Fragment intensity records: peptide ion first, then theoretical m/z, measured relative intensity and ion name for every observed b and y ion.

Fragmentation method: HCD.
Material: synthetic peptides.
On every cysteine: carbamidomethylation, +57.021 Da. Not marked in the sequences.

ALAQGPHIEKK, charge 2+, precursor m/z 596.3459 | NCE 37
147.113(32%) <y1>
185.128(100%) <b2>
256.166(18%) <b3>
275.208(29%) <y2>
327.700(1%) <y5++>
404.250(15%) <y3>
404.737(7%) <y7++>
441.246(3%) <b5>
468.767(2%) <y8++>
504.285(24%) <y9++>
517.334(18%) <y4>
560.827(8%) <y10++>
654.393(11%) <y5>
675.357(18%) <b7>
751.446(28%) <y6>
788.441(9%) <b8>
808.468(69%) <y7>
917.484(10%) <b9>
936.526(10%) <y8>
1007.563(61%) <y9>
1045.579(4%) <b10>

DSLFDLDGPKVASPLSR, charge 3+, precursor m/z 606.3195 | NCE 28
175.119(1%) <y1>
203.066(9%) <b2>
236.648(1%) <y4++>
262.151(1%) <y2>
316.150(4%) <b3>
429.264(1%) <y8++>
463.219(1%) <b4>
472.288(2%) <y4>
477.790(1%) <y9++>
506.301(14%) <y10++>
559.320(3%) <y5>
563.814(4%) <y11++>
620.356(11%) <y12++>
630.357(5%) <y6>
677.870(44%) <y13++>
729.425(3%) <y7>
751.404(100%) <y14++>
807.946(27%) <y15++>
851.462(1%) <y16++>
954.573(1%) <y9>
1011.595(2%) <y10>
1126.621(1%) <y11>

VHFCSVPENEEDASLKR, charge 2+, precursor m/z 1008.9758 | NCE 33
175.119(10%) <y1>
237.135(61%) <b2>
303.214(3%) <y2>
384.203(41%) <b3>
503.330(1%) <y4>
544.234(11%) <b4>
574.367(23%) <y5>
631.266(12%) <b5>
644.312(5%) <y11++>
689.394(4%) <y6>
730.334(21%) <b6>
818.437(4%) <y7>
890.912(6%) <y15++>
947.479(2%) <y8>
959.442(15%) <y16++>
1061.522(7%) <y9>
1190.565(1%) <y10>
1287.618(100%) <y11>
1386.686(7%) <y12>
1473.718(11%) <y13>
1633.749(7%) <y14>
1780.817(5%) <y15>

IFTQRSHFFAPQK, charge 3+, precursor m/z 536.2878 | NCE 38
147.113(25%) <y1>
261.160(12%) <b2>
275.171(11%) <y2>
362.207(1%) <b3>
372.224(100%) <y3>
435.733(19%) <b7++>
443.261(23%) <y4>
490.266(3%) <b4>
509.267(23%) <b8++>
559.299(1%) <y9++>
582.801(11%) <b9++>
590.330(8%) <y5>
618.320(9%) <b10++>
623.328(3%) <y10++>
646.367(4%) <b5>
666.846(1%) <b11++>
673.852(16%) <y11++>
733.399(5%) <b6>
737.398(7%) <y6>
747.386(15%) <y12++>
870.458(16%) <b7>
961.489(1%) <y8>
1017.526(3%) <b8>
1164.595(2%) <b9>
1235.632(2%) <b10>